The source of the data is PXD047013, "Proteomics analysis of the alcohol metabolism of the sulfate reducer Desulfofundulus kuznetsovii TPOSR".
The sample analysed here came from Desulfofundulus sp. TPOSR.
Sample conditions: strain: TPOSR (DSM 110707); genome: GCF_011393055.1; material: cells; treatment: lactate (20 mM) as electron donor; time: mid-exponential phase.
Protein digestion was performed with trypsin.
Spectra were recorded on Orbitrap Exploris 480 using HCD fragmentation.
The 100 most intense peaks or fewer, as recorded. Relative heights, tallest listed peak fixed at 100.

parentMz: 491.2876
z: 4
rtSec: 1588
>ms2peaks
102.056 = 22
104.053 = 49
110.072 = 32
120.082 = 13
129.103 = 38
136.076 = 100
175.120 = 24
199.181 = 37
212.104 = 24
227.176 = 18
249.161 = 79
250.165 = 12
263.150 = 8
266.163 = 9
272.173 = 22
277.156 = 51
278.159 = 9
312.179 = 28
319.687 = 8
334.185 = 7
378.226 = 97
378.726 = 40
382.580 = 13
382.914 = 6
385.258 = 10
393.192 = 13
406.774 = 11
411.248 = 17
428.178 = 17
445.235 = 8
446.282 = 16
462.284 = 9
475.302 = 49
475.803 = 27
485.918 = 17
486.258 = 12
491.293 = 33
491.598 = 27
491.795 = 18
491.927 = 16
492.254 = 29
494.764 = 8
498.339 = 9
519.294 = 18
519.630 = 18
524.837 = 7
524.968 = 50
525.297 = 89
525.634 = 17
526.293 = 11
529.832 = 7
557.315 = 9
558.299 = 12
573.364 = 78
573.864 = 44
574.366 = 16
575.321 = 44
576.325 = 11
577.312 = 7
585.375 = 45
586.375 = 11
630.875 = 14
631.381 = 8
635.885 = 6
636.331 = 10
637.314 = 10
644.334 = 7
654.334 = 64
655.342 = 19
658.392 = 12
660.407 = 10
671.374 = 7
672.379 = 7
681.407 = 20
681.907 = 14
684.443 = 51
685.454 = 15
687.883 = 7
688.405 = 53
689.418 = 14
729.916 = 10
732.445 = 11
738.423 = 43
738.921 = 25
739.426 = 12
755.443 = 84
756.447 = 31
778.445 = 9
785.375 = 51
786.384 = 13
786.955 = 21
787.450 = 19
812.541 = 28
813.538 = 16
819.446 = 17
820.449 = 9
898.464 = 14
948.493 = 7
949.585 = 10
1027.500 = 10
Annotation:
175.12 y1 +R
272.17 y2 +P
385.26 y3 +I
498.34 y4 +I
585.38 y5 +S
684.44 y6 +V
812.54 y7 +K
406.77 y7^2
475.30 y8^2 +H
524.84 y9^2 +V
573.36 y10^2 +P
382.58 y10^3
630.88 y11^2 +D
681.41 y12^2 +T
738.42 y13^2 +N
786.96 y14^2 +P
524.97 y14^3
277.16 b2 +YL
729.92 y13-NH3^2
778.45 y14-NH3^2
249.16 a2
199.18 int LL-CO
212.10 int PN
227.18 int LL
266.16 int HK
428.18 int PNTD
462.28 int PVHK
110.07 imm. H
136.08 imm. Y
250.17 a2 M+1
278.16 b2 M+1
382.91 y10^3 M+1
475.80 y8^2 M+1
573.86 y10^2 M+1
574.37 y10^2 M+2
586.38 y5 M+1
631.38 y11^2 M+1
681.91 y12^2 M+1
738.92 y13^2 M+1
739.43 y13^2 M+2
787.45 y14^2 M+1
813.54 y7 M+1
Sequences that fit: {"YLLPNTDPVHKVSIIPR": "99%"}
Mods: none | Molecular formula: C91H148N24O24 | Matched intensity: 47% | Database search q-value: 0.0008 | Neutral mass: 1961.121 Da | Termini: one end was not made by the enzyme | Order not fixed by the main ion series: Y1-L2